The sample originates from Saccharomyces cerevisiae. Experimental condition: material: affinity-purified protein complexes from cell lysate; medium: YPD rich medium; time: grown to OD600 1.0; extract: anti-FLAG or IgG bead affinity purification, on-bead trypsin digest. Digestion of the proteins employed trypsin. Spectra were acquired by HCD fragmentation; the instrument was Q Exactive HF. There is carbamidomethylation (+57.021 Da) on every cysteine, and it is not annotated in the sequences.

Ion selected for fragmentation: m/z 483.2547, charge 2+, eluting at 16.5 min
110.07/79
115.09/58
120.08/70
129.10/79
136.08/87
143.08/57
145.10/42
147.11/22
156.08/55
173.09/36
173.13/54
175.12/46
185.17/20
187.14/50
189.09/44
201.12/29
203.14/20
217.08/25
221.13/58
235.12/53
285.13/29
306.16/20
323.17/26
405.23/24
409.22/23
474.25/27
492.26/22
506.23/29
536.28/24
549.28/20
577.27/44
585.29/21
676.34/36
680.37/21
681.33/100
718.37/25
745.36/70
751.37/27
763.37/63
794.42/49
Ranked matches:
#1 AAEPHAVSLA - 99%
PTMs: none
Molecular formula: C42H68N12O14
Calculated mass: 964.4978 Da
Intensity explained: 34%
Backbone bonds with an ion: 5 of 9
Neutral mass: 964.495 Da
Peak labels: 203.14 -> y2 | 143.08 -> b2 | 506.23 -> b5 | 577.27 -> b6 | 676.34 -> b7 | 763.37 -> b8 | 745.36 -> b8-H2O | 115.09 -> a2 | 549.28 -> a6 | 474.25 -> precursor-H2O²⁺ | 306.16 -> internal PHA | 405.23 -> internal PHAV | 492.26 -> internal PHAVS | 110.07 -> immonium H